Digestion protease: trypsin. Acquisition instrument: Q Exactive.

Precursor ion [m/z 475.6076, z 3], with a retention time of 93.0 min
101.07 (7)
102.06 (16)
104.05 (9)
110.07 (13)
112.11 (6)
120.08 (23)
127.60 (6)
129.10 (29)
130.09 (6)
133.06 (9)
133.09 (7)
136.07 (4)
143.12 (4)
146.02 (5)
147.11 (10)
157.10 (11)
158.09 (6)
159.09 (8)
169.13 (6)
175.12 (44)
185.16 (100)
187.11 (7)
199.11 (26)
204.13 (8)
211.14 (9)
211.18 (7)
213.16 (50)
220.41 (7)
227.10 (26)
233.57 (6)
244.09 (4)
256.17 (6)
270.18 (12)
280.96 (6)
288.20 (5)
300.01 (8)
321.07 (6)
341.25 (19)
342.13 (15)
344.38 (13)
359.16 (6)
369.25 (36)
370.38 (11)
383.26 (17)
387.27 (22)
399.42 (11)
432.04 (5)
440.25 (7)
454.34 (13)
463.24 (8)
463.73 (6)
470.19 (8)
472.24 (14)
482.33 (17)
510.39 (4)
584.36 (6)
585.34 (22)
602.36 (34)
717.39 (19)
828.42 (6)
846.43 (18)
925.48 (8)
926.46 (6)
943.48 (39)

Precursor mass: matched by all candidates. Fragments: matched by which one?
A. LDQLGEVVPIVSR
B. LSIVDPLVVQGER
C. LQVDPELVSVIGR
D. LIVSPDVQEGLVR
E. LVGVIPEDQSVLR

Candidate E, LVGVIPEDQSVLR. Matched fragment ions of the b and y series: 1 for A, 1 for B, 1 for C, 2 for D and 12 for E.

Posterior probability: 99%
Peaks accounted for: [(101.07, "immonium Q"), (102.06, "immonium E"), (129.10, "int(VG-CO)"), (157.10, "int(VG)"), (158.09, "y1-NH3"), (175.12, "y1"), (185.16, "a2"), (187.11, "int(SV)"), (199.11, "int(PE-CO)"), (211.14, "int(IP)"), (213.16, "b2"), (227.10, "int(PE)"), (244.09, "int(DQ)"), (256.17, "int(VGV)"), (270.18, "b3"), (288.20, "y2"), (341.25, "a4"), (342.13, "int(PED)"), (369.25, "b4"), (387.27, "y3"), (454.34, "a5"), (463.24, "y8-H2O++"), (463.73, "y8-NH3++"), (470.19, "int(PEDQ)"), (472.24, "y8++"), (482.33, "b5"), (585.34, "y5-NH3"), (602.36, "y5"), (717.39, "y6"), (828.42, "y7-H2O"), (846.43, "y7"), (925.48, "y8-H2O"), (926.46, "y8-NH3"), (943.48, "y8")]